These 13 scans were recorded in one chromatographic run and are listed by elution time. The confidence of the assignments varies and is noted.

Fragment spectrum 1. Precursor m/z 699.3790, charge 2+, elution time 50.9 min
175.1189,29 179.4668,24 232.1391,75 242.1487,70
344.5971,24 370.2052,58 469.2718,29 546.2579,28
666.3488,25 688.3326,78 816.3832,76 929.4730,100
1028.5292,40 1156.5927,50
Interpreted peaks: 175.1189 [y1 +R]; 232.1391 [y2 +G]; 546.2579 [y5 +AQN[Deamidated]]; 688.3326 [y7 +AA]; 816.3832 [y8 +Q]; 929.4730 [y9 +I]; 1028.5292 [y10 +V]; 1156.5927 [y11 +Q]; 242.1487 [b2 +IQ]; 370.2052 [b3 +Q]; 469.2718 [b4 +V]
Best match: IQQVIQAAAQN[Deamidated]GR (secure, 98%)
Formula: C58H100N20O20
Theoretical neutral mass: 1396.7423 Da
Explained intensity: 90%
Protein: Ribonuclease J (rnj, A0ABN3ZBL5)
Organism: Bacillus atrophaeus

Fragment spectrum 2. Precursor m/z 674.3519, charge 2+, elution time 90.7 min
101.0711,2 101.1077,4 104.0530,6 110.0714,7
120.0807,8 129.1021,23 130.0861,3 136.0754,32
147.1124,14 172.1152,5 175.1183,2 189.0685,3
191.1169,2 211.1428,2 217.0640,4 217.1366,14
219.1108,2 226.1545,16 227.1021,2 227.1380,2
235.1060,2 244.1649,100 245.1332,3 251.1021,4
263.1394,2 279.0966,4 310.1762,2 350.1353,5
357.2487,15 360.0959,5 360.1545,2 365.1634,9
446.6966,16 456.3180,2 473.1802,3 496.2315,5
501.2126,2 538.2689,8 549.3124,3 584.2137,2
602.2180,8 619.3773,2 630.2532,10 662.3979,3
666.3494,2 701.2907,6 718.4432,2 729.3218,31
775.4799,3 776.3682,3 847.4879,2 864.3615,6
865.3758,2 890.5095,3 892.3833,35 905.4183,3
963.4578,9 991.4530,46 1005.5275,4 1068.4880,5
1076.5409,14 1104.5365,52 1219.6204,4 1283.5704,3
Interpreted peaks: 147.1124 [y1 +K]; 244.1649 [y2 +P]; 357.2487 [y3 +L]; 456.3180 [y4 +V]; 619.3773 [y5 +Y]; 718.4432 [y6 +V]; 847.4879 [y7 +E]; 217.0640 [b2 +M[Oxidation]S[Dehydrated]]; 501.2126 [b5 +NGL]; 630.2532 [b6 +E]; 729.3218 [b7 +V]; 892.3833 [b8 +Y]; 991.4530 [b9 +V]; 1104.5365 [b10 +L]; 129.1021 [y1-H2O]; 130.0861 [y1-NH3]; 226.1545 [y2-H2O]; 227.1380 [y2-NH3]; 189.0685 [a2]; 963.4578 [a9]; 1076.5409 [a10]; 211.1428 [LP internal]; 263.1394 [VY internal]; 101.1077 [imm K]; 104.0530 [imm M]; 136.0754 [imm Y]
Best match: M[Oxidation]S[Dehydrated]NGLEVYVLPK (probable, 85%) or none of these (outside chance, 15%)
Formula: C61H98N14O18S
Theoretical neutral mass: 1346.6904 Da
Explained intensity: 72%
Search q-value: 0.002
Protein: Processing protease (BATR1942_06235, A0ABM5LWW2)
Organism: Bacillus atrophaeus

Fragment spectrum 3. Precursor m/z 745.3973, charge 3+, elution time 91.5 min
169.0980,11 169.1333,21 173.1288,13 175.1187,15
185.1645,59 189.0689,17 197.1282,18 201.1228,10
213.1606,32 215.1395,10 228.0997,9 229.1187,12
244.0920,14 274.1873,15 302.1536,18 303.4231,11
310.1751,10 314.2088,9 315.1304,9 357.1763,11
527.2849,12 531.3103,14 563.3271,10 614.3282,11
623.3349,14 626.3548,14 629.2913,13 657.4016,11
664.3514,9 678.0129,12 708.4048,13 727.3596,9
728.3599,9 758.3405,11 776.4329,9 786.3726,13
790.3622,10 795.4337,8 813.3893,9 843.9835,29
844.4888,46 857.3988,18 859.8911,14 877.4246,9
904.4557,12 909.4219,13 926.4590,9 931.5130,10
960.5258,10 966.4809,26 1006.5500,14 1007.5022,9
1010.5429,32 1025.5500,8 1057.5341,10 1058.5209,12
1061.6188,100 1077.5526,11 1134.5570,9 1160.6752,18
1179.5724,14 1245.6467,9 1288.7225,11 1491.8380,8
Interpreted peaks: 310.1751 [y2 +YK]; 629.2913 [y5 +FGD]; 758.3405 [y6 +E]; 857.3988 [y7 +V]; 1057.5341 [y9 +TV]; 1077.5526 [b11]; 776.4329 [b8-H2O]
Best match: GQPVLGKNDAPVTVVEFGDYK at M+1 (uncertain, 60%) or GKELVVVGGGDSAVEEGVYLTR (outside chance, 10%) or none of these (outside chance, 30%)
The fragments do not clearly separate these candidates.

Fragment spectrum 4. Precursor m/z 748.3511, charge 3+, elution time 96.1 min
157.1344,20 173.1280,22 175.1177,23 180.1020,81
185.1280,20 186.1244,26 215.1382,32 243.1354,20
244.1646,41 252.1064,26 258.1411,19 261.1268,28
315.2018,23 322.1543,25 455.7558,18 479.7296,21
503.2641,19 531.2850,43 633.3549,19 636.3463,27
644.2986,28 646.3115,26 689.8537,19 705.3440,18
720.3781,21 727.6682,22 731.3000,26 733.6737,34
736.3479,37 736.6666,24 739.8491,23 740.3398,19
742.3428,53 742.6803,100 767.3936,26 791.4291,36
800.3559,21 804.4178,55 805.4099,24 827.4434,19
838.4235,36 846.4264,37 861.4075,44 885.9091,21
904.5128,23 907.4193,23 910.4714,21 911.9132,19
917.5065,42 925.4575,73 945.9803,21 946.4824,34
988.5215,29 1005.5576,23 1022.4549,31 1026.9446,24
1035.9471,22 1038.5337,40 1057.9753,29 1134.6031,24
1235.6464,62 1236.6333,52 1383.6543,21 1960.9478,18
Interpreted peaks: 175.1177 [y1 +R]; 531.2850 [y5]; 646.3115 [y6 +D]; 846.4264 [y8 +SI]; 907.4193 [y17++]; 1022.4549 [y19++ +DD]; 1057.9753 [y20++ +A]; 742.3428 [p-H2O+++]; 742.6803 [p-H2O+++ isotope]
Best match: KADDAVEIDTTSLSIDEVAGR with a calcium ion in place of two protons (+37.947 Da) (unlocalised) (uncertain, 40%) or none of these (uncertain, 60%)

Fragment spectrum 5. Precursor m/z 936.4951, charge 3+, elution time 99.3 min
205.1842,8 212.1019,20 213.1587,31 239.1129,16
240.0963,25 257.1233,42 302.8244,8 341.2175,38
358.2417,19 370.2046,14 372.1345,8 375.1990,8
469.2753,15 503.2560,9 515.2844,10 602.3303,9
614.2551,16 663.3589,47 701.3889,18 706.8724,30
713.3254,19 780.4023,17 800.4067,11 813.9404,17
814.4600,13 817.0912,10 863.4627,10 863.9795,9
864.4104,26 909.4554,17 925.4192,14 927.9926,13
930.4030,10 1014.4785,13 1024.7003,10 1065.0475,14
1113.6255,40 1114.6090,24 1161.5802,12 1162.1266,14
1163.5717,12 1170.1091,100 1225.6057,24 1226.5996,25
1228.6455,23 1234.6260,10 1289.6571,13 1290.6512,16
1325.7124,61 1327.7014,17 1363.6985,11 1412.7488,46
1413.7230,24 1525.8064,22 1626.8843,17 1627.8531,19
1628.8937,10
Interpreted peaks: 375.1990 [y3 +AER]; 503.2560 [y4 +Q]; 602.3303 [y5 +V]; 701.3889 [y6 +V]; 1113.6255 [y10]; 1228.6455 [y11 +N[Deamidated]]; 1325.7124 [y12 +P]; 663.3589 [y12++]; 1412.7488 [y13 +S]; 706.8724 [y13++]; 1525.8064 [y14 +I]; 1626.8843 [y15 +T]; 813.9404 [y15++]; 863.4627 [y16++ +V]; 927.9926 [y17++ +E]; 1170.1091 [y21++]; 213.1587 [b2 +VL]; 341.2175 [b3 +Q]; 469.2753 [b4 +Q]; 1161.5802 [y21-NH3++]; 1225.6057 [y22-NH3++]; 1289.6571 [y23-NH3++]; 1163.5717 [b10-H2O]; 212.1019 [PN internal]; 257.1233 [QQ internal]; 370.2046 [LQQ internal]; 372.1345 [PNC[Carbamidomethyl] internal]; 614.2551 [PNC[Carbamidomethyl]LE internal]; 713.3254 [PNC[Carbamidomethyl]LEV internal]
Best match: VLQQPNC[Carbamidomethyl]LEVTISPN[Deamidated]GNKIVVQAER (probable, 90%) or VLQQPNC[Carbamidomethyl]LEVTISPNGN[Deamidated]KIVVQAER (outside chance, 10%)
Localization is not certain.
Formula: C120H203N35O40S
Theoretical neutral mass: 2806.4647 Da
Explained intensity: 64%
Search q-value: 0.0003
Protein: Spore coat protein E (BATR1942_06320, A0ABM5LWF3)
Organism: Bacillus atrophaeus

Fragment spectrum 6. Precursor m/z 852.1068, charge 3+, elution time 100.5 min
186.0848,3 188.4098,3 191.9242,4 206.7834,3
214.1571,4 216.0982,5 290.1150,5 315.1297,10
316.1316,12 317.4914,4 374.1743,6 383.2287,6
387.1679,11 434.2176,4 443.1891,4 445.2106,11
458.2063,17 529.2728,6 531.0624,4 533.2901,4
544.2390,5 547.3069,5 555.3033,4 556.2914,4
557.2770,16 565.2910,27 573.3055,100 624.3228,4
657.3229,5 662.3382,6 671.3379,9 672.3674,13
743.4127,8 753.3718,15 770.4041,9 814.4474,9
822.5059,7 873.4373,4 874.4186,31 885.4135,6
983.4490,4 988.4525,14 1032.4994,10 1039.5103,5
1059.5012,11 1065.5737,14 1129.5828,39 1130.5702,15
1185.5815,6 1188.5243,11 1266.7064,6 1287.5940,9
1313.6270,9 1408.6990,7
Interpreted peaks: 434.2176 [y4]; 547.3069 [y5 +L]; 662.3382 [y6 +D]; 874.4186 [y8 +PD]; 988.4525 [y9 +N]; 1059.5012 [y10 +A]; 1188.5243 [y11 +E]; 1287.5940 [y12 +V]; 753.3718 [y14++ +FA]; 822.5059 [b8]; 1266.7064 [b12]; 1130.5702 [b22-H2O++]; 315.1297 [EAN internal]
Best match: VLKPSSPLPEFAVEANPDDLSAEK at M+1 (probable, 90%)
Formula: C114H181N27O39
Theoretical neutral mass: 2552.3010 Da
Explained intensity: 25%
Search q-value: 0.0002
Protein: Heme chaperone HemW (BATR1942_11060, A0ABN3ZDX4)
Organism: Bacillus atrophaeus

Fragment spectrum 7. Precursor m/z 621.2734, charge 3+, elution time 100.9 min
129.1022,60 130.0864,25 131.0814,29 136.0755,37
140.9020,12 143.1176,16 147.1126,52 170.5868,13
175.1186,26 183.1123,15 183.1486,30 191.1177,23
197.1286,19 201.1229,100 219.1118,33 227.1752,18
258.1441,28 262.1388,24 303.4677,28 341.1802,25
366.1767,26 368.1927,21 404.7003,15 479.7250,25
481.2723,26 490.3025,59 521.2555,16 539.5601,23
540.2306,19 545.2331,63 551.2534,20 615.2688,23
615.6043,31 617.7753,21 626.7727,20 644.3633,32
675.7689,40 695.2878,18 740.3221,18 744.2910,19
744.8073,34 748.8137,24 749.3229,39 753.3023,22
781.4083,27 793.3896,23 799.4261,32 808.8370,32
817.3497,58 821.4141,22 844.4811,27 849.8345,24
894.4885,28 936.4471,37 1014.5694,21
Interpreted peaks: 147.1126 [y1 +K]; 262.1388 [y2 +D]; 479.7250 [y7++]; 617.7753 [y9++ +FE]; 748.8137 [y11++ +FD]; 817.3497 [y12++ +H]; 545.2331 [y12+++]; 366.1767 [b3 +DIH]; 129.1022 [y1-H2O]; 130.0864 [y1-NH3]; 808.8370 [y12-NH3++]; 849.8345 [b13-NH3++]; 201.1229 [a2]; 615.2688 [p-H2O+++]; 615.6043 [p-NH3+++]; 136.0755 [imm Y]
Best match: DIHFDFEYLRPEDK, carrying a calcium ion in place of two protons (+37.947 Da) at an undetermined site (uncertain, 40%) or none of these (uncertain, 60%)

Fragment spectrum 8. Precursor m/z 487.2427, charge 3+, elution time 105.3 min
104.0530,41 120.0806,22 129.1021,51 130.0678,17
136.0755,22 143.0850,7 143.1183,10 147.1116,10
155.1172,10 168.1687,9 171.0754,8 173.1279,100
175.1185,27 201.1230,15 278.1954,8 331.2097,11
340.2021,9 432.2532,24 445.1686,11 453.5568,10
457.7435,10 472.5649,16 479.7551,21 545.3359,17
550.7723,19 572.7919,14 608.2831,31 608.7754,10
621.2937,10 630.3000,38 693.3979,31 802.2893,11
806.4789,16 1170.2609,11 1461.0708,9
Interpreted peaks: 175.1185 [y1 +R]; 331.2097 [y3 +VG]; 432.2532 [y4 +T]; 545.3359 [y5 +I]; 572.7919 [y10++]; 630.3000 [y11++ +D]; 453.5568 [y12+++ +V]; 201.1230 [b2 +TV]; 802.2893 [b7]; 621.2937 [y11-H2O++]; 173.1279 [a2]; 136.0755 [imm Y]
Best match: TVDADYVLITVGR + a calcium ion in place of two protons (+37.947 Da) (site open) (probable, 90%)
Protein: Dihydrolipoyl dehydrogenase (BATR1942_05075, A0ABM5LVS4)
Organism: Bacillus atrophaeus

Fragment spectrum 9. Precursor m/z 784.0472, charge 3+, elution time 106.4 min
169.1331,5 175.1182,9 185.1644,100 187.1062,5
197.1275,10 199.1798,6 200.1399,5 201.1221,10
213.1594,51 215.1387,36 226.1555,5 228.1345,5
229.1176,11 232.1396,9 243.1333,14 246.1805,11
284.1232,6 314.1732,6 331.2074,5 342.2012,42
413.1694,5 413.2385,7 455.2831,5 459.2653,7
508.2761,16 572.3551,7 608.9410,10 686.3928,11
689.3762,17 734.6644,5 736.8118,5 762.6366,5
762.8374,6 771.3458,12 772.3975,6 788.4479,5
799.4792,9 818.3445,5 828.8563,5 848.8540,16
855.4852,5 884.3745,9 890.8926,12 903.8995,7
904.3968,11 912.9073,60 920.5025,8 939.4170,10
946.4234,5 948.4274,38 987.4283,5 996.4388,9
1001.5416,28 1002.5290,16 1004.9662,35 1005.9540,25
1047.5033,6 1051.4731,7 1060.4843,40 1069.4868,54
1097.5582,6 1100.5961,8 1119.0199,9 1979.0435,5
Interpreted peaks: 508.2761 [y4]; 771.3458 [y12++]; 828.8563 [y13++ +D]; 912.9073 [y15++ +PA]; 948.4274 [y16++ +A]; 1004.9662 [y17++ +L]; 1069.4868 [y18++ +E]; 1119.0199 [y19++ +V]; 213.1594 [b2 +LV]; 342.2012 [b3 +E]; 455.2831 [b4 +L]; 762.8374 [y12-NH3++]; 903.8995 [y15-H2O++]; 904.3968 [y15-NH3++]; 939.4170 [y16-H2O++]; 996.4388 [y17-NH3++]; 1060.4843 [y18-H2O++]; 185.1644 [a2]; 201.1221 [VE-CO internal]; 215.1387 [EL-CO internal]; 229.1176 [VE internal]; 243.1333 [EL internal]; 284.1232 [PAD internal]; 413.2385 [VELA internal]
Best match: LVELAPADELYENPLHPYTK + a calcium ion in place of two protons (+37.947 Da) (site open) (uncertain, 40%) or none of these (uncertain, 60%)

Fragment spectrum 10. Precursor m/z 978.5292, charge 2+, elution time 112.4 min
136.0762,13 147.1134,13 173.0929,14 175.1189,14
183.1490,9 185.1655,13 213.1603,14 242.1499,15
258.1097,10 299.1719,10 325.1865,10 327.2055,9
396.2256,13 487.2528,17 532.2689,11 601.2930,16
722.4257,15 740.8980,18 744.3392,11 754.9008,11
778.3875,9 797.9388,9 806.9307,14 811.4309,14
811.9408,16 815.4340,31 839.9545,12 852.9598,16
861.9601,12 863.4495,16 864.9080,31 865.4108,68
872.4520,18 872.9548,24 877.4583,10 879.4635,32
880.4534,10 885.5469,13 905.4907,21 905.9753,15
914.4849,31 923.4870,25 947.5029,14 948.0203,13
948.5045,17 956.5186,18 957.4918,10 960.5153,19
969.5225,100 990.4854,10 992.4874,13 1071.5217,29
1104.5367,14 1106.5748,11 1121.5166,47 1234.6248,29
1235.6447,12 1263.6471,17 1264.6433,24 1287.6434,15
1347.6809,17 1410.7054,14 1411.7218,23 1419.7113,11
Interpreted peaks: 147.1134 [y1 +K]; 885.5469 [y9]; 1234.6248 [y12 +PVD[Cation:Ca]]; 1419.7113 [y14 +GQ]; 815.4340 [y16++ +PL]; 872.4520 [y17++ +N]; 213.1603 [b2 +IV]; 327.2055 [b3 +N]; 722.4257 [b7]; 1071.5217 [b10 +PVD[Cation:Ca]]; 806.9307 [y16-NH3++]; 863.4495 [y17-H2O++]; 185.1655 [a2]; 969.5225 [p-H2O++]; 299.1719 [LGQ internal]; 325.1865 [NPL internal]; 396.2256 [PLGQ internal]; 872.9548 [y17++ isotope]
Best match: IVNPLGQPVDGLGPILTSK with a calcium ion in place of two protons (+37.947 Da) (unlocalised) (uncertain, 40%) or none of these (uncertain, 60%)

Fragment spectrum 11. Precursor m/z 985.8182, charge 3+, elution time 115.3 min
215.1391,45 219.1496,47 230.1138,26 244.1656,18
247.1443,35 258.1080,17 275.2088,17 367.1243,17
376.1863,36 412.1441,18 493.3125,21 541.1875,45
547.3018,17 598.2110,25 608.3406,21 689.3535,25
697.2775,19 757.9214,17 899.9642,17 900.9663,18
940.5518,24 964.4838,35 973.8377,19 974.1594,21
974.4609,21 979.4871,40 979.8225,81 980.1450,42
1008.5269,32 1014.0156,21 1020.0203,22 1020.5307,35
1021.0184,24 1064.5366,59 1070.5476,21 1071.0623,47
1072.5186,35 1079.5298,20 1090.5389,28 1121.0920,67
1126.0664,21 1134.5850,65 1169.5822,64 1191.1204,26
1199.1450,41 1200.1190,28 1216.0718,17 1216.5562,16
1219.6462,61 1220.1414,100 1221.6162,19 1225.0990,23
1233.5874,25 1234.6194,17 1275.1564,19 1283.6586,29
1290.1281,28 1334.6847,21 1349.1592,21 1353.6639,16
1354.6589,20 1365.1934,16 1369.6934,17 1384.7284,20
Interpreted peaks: 275.2088 [y2 +KK]; 493.3125 [y4 +AF]; 608.3406 [y5 +D]; 1008.5269 [y9]; 1384.7284 [y12 +TFK]; 899.9642 [y16++]; 964.4838 [y17++ +E]; 1014.0156 [y18++ +V]; 1064.5366 [y19++ +T]; 1121.0920 [y20++ +L]; 1199.1450 [y22++ +GV]; 258.1080 [b2 +QE]; 974.4609 [b18++]; 412.1441 [b4-H2O]; 541.1875 [b5-H2O]; 598.2110 [b6-H2O]; 697.2775 [b7-H2O]; 230.1138 [a2]; 979.8225 [p-H2O+++]; 980.1450 [p-NH3+++]
Best match: QEGN[Deamidated]EGVLTVEVDAETFKTALDDAFKK (uncertain, 45%) or Q[Deamidated]EGNEGVLTVEVDAETFKTALDDAFKK (uncertain, 40%) or QEGNEGVLTVEVDAETFKTALDDAFKK at M+1 (outside chance, 5%)
The 1 Da shift has two readings: isotope or deamidation.
Protein: Trigger factor (tig, A0ABM5LZT8)
Organism: Bacillus atrophaeus

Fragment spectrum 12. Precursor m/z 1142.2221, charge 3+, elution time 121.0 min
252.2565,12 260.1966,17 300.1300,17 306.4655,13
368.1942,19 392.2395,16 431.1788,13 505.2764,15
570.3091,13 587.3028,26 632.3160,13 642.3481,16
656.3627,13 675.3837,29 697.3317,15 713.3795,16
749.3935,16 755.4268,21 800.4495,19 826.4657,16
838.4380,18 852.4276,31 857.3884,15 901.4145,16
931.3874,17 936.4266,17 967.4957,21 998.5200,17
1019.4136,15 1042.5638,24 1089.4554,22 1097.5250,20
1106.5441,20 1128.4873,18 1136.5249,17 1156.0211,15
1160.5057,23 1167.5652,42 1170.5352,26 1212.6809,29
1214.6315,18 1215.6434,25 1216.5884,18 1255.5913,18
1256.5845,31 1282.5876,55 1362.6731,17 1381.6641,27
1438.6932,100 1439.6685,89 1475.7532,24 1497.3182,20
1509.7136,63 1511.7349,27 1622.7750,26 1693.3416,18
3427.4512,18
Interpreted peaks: 260.1966 [y2 +LK]; 505.2764 [y4 +NM]; 675.3837 [y6 +GL]; 838.4380 [y7 +Y]; 967.4957 [y8 +E]; 1167.5652 [y10 +AE]; 1282.5876 [y11 +D]; 1381.6641 [y12 +V]; 1438.6932 [y13 +G]; 1509.7136 [y14 +A]; 1089.4554 [b10]; 1160.5057 [b11 +A]; 901.4145 [b17++]; 1156.0211 [b23-NH3++]
Best match: SPTC[Carbamidomethyl]TEQDVAAAKELAEIAGVDAEEYGLNMLK at M+1 (probable, 90%)
Formula: C145H235N37O54S2
Theoretical neutral mass: 3422.6222 Da
Explained intensity: 34%
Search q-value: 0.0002
Protein: Probable manganese-dependent inorganic pyrophosphatase (ppaC, A0ABM5M2X3)
Organism: Bacillus atrophaeus

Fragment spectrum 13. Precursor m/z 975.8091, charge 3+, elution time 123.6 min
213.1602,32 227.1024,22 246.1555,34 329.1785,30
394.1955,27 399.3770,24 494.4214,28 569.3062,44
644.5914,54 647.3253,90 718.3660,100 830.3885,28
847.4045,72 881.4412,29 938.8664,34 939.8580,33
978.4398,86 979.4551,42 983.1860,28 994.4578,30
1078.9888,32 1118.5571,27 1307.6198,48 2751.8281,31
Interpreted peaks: 246.1555 [y2 +AR]; 647.3253 [y6]; 718.3660 [y7 +A]; 847.4045 [y8 +E]; 978.4398 [y9 +M]; 213.1602 [b2 +IV]; 830.3885 [y8-NH3]; 569.3062 [b5-H2O]; 881.4412 [b9-H2O]; 329.1785 [LTN internal]
Best match: IVC[Carbamidomethyl]TIGPASESIEM[Oxidation]LTNLMEAGMNVAR at M+2 (uncertain, 55%) or IVC[Carbamidomethyl]TIGPASESIEMLTNLM[Oxidation]EAGMNVAR at M+2 (outside chance, 5%) or none of these (uncertain, 40%)
Localization is not certain.

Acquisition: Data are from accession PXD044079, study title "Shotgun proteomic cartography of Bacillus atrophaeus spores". Sampled organism(s): Bacillus atrophaeus ATCC 9372. Sample conditions: strain: ATCC 9372; material: spores; extract: SDS-PAGE single band, trypsin digest. Proteolysis: trypsin. Instrument of acquisition: Q Exactive HF.